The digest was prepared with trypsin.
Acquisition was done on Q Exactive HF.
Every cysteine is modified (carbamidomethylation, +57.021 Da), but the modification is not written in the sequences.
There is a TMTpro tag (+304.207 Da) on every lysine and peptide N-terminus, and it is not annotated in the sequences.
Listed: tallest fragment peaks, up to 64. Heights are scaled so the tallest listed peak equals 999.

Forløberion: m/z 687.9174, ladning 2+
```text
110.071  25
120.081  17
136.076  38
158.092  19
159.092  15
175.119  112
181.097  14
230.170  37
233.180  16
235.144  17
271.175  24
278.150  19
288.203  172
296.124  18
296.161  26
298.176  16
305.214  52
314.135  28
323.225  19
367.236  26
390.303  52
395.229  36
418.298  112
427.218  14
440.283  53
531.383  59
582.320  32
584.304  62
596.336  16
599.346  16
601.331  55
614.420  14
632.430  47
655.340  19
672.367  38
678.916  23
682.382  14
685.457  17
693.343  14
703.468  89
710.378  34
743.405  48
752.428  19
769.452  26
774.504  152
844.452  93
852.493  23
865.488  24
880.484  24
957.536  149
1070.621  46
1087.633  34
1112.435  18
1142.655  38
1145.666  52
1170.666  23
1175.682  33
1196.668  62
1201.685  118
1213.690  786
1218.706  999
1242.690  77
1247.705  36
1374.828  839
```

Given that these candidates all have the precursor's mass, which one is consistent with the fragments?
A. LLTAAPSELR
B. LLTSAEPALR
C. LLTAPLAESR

A (LLTAAPSELR).

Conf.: near certain
Fragment matches: 158.092 (y1-NH3), 175.119 (y1), 271.175 (y2-NH3), 288.203 (y2), 296.124 (PSE-H2O internal), 305.214 (intact tag), 314.135 (PSE internal), 390.303 (a1), 418.298 (b1), 427.218 (PSEL internal), 531.383 (b2), 584.304 (y5-NH3), 601.331 (y5), 614.420 (b3-H2O), 632.430 (b3), 655.340 (y6-NH3), 672.367 (y6), 678.916 (precursor-H2O++), 685.457 (b4-H2O), 703.468 (b4), 743.405 (y7), 774.504 (b5), 844.452 (y8), 957.536 (y9), 1087.633 (b8), 1374.828 (precursor)